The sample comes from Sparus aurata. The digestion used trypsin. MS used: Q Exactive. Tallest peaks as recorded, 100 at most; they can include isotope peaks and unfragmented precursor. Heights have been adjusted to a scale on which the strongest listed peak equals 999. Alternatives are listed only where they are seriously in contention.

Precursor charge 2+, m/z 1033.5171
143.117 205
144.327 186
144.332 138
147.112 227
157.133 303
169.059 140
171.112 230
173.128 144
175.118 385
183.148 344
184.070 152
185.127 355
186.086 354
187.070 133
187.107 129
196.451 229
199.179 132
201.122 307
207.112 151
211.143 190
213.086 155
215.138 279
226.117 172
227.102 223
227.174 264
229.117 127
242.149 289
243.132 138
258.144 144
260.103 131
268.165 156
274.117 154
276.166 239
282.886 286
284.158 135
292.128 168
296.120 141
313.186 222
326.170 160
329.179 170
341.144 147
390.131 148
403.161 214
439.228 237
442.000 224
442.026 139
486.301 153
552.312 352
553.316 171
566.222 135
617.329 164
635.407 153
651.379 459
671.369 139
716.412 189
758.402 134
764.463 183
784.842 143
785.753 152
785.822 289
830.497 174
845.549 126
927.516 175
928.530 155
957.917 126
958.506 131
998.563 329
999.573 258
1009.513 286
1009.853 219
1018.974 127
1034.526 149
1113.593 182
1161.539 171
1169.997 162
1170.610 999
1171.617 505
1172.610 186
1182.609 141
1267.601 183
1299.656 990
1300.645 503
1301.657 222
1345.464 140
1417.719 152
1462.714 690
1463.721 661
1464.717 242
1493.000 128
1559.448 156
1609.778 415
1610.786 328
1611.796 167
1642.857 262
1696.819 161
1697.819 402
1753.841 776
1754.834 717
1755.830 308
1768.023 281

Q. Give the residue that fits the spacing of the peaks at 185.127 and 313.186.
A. Gap: 128.059 | Match: glutamine (Q) | Residue mass: 128.059

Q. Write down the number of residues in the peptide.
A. A total of 18 residues.

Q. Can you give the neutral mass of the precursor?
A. 2065.020 Da. Working: subtract the proton mass 1.00728 from the m/z, then multiply by 2.

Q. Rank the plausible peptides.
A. ALQGSFYEGDAYIVLYTR
Assignment confidence: 0.99
Other candidates: none found

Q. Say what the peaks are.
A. 157.133 is a2 | 175.118 is y1 | 185.127 is b2 | 274.117 is int. GSF-18 | 276.166 is y2 | 292.128 is int. GSF | 313.186 is b3 | 439.228 is y3 | 552.312 is y4 | 553.316 is y4+i | 651.379 is y5 | 764.463 is y6 | 998.563 is y8 | 999.573 is y8+i | 1113.593 is y9 | 1170.610 is y10 | 1171.617 is y10+i | 1172.610 is y10+2i | 1299.656 is y11 | 1462.714 is y12 | 1463.721 is y12+i | 1464.717 is y12+2i | 1609.778 is y13 | 1610.786 is y13+i | 1611.796 is y13+2i | 1696.819 is y14 | 1753.841 is y15 | 1754.834 is y15+i | 1755.830 is y15+2i

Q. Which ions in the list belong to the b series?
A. b2 and b3.

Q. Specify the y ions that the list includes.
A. y1, y2, y3, y4, y5, y6, y8, y9, y10, y11, y12, y13, y14 and y15.

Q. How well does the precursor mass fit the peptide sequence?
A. Error in ppm: +1.9 (calculated m/z 1033.5151).

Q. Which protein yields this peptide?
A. Scinderin like a (scinla, A0A671V506), residues 34 to 51.